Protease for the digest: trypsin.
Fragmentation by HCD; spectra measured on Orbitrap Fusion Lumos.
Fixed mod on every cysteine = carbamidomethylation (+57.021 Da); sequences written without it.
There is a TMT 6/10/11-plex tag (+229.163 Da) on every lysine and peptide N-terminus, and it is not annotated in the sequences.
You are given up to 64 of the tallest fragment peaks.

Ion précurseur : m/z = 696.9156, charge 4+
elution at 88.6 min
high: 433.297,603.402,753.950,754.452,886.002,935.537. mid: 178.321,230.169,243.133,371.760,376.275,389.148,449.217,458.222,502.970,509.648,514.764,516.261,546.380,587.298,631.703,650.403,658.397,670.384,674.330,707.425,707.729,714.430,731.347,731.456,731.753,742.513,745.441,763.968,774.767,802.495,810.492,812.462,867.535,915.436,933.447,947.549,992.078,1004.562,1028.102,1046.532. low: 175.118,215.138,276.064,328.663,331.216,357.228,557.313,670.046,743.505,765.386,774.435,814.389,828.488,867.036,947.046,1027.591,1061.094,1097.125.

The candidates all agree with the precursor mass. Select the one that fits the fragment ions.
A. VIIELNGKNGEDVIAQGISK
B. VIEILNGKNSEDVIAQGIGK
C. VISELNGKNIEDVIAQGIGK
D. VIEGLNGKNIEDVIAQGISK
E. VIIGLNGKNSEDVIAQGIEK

Answer: C
Matched b and y ions per candidate: 1 for A, 12 for B, 15 for C, 1 for D and 1 for E.

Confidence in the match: 99%
Fragment annotation: 376.275: y1, 433.297: y2, 546.380: y3, 603.402: y4, 731.456: y5, 802.495: y6, 658.397: b4, 650.403: b8 2+, 707.425: b9 2+, 763.968: b10 2+, 828.488: b11 2+, 886.002: b12 2+, 935.537: b13 2+, 992.078: b14 2+, 1027.591: b15 2+, 714.430: y5-NH3, 230.169: whole tag
Likely also present: DGNASGTTLLEALDCILPPTRPTDKPLR, charge 5, m/z 696.78; its peaks: 175.118: y1, 516.261: b3, 587.298: b4, 674.330: b5, 731.347: b6, 742.513: y4, 933.447: b8, 1046.532: b9